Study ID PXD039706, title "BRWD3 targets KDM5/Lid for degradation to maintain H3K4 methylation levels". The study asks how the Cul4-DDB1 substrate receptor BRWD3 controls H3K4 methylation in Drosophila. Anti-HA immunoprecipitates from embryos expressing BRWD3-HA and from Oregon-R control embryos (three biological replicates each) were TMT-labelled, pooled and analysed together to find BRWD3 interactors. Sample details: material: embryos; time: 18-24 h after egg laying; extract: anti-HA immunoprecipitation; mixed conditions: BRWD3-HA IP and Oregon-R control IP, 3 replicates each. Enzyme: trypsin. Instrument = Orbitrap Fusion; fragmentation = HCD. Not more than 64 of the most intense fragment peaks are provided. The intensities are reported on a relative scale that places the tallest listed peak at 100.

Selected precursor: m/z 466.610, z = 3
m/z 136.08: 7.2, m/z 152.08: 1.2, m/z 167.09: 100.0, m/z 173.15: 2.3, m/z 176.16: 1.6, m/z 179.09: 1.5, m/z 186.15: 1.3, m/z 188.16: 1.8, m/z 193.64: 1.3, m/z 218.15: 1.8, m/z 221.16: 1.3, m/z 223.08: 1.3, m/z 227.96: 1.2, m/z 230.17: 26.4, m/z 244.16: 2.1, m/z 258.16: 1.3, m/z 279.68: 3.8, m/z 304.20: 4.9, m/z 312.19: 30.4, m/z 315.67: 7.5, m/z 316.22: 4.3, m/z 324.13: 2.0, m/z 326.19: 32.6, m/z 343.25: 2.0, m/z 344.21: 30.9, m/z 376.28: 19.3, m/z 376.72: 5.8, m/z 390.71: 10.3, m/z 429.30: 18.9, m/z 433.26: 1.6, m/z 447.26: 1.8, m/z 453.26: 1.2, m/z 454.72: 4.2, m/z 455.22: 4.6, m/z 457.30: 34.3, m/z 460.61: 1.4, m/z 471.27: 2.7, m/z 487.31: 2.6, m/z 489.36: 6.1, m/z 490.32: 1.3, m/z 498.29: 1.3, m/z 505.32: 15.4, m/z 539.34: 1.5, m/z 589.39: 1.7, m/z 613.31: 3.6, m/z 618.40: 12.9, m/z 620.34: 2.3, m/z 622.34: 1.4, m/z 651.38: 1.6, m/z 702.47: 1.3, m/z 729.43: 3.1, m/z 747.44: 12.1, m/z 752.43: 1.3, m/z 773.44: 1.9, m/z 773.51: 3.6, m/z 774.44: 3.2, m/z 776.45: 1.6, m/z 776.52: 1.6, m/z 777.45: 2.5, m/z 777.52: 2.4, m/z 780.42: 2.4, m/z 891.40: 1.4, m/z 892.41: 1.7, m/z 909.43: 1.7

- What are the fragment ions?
  230.17 (cleaved tag), 316.22 (a1), 324.13 (int. H[Carbamidomethyl]E), 326.19 (b3 2+), 344.21 (b1), 376.28 (y1), 390.71 (b4 2+), 429.30 (a2), 447.26 (b5 2+), 457.30 (b2), 460.61 (parent-H2O 3+), 471.27 (y5 2+), 487.31 (y2-H2O), 505.32 (y2), 618.40 (y3), 651.38 (b3), 729.43 (y4-H2O), 747.44 (y4), 752.43 (a4), 780.42 (b4)

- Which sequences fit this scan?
  [TMT6plex]-NIH[Carbamidomethyl]EIEK[TMT6plex]
ID confidence: highly likely, 90%
Close rivals: none found

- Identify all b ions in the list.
  b1, b2, b3, b4 and b5.